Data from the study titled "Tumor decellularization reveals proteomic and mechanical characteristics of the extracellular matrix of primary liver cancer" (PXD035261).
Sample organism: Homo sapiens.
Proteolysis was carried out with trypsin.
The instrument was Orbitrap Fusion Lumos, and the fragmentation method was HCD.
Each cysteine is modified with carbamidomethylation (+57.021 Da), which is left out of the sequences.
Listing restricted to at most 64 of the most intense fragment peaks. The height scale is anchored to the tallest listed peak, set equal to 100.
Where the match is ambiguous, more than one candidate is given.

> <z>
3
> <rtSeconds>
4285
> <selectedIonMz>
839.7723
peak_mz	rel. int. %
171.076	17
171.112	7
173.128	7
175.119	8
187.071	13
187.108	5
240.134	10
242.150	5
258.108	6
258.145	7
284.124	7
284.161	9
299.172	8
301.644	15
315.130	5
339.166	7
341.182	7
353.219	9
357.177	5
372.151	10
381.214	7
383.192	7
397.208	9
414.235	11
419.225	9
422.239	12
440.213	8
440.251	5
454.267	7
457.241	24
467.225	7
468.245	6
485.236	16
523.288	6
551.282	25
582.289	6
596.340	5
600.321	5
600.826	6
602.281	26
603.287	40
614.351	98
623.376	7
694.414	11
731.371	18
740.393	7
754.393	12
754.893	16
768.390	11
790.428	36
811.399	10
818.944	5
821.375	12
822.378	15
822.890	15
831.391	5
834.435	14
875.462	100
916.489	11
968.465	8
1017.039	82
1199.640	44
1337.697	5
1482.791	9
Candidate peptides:
1) GEQGLP[+15.9949]GLP[+15.9949]GPP[+15.9949]GLP[+15.9949]GIGKP[+15.9949]GFP[+15.9949]GPK	unlikely, 20%
2) GEQGLP[+15.9949]GLP[+15.9949]GPP[+15.9949]GLP[+15.9949]GIGKP[+15.9949]GFPGP[+15.9949]K	unlikely, 15%
3) none of these	likely, 65%
The peaks do not settle the modification site.
Measured neutral mass: 2516.295 Da
Peaks accounted for, assuming the first: 875.462 y18^2+, 1017.039 y21^2+, 1199.640 y12, 790.428 y16^2+, 551.282 P[+15.9949]GLP[+15.9949]GP internal, 457.241 a5, 731.371 y7, 171.076 P[+15.9949]G internal, 485.236 b5, 187.071 b2, 768.390 b8, 414.235 y4, 916.489 y9, 372.151 b4, 1482.791 y15, 284.161 y3-NH3, 397.208 y4-NH3, 299.172 QGL internal, 171.112 GL internal, 467.225 b5-H2O, 341.182 GLP[+15.9949]G internal, 740.393 a8, 381.214 LP[+15.9949]GP internal, 600.826 y12^2+ isotope, 258.108 EQ internal, 600.321 y12^2+, 818.944 y17^2+, 315.130 b3, 242.150 KP[+15.9949] internal